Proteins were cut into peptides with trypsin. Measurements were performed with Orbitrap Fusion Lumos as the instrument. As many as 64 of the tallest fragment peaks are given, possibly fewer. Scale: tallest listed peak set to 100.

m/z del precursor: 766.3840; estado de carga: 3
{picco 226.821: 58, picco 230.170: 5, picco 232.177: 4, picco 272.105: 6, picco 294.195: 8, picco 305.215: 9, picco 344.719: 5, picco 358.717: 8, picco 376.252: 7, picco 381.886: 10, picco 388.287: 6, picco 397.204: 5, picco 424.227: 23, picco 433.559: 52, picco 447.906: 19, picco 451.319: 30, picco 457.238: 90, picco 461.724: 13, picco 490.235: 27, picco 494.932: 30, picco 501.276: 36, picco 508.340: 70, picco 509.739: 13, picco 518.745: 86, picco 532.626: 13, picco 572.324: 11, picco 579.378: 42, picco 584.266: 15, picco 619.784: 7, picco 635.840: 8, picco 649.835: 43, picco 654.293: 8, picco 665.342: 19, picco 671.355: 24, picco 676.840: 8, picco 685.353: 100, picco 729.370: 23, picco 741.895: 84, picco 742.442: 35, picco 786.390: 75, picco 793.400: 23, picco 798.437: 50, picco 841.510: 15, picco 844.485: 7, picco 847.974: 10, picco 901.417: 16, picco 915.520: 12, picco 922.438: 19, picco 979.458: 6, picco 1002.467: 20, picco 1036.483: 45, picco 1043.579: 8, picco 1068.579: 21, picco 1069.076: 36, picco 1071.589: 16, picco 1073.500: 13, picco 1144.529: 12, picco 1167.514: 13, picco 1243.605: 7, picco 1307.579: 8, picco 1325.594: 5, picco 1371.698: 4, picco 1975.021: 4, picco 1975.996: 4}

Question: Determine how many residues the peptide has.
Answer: 17 residues.

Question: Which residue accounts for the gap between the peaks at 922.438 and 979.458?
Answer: The separation is 57.020, consistent with glycine (G) at residue mass 57.021.

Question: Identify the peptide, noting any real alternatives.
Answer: (tmtpro)-GTSDQEGGMASMVYAGK(tmtpro), firm, 99%

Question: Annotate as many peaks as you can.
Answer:
  451.319 y1
  508.340 y2
  579.378 y3
  742.442 y4
  841.510 y5
  665.342 b4
  793.400 b5
  922.438 b6
  979.458 b7
  1036.483 b8
  1325.594 b11
  1307.579 b11-H2O
  305.215 cleaved tag

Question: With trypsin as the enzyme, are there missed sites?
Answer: No site was missed.

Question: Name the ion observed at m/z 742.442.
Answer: m/z 742.442 is labelled y4, which refers to the last 4 residues (YAGK), charge 1+.

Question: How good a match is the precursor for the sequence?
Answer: m/z calculated: 766.3848. Resulting error: -1.0 ppm.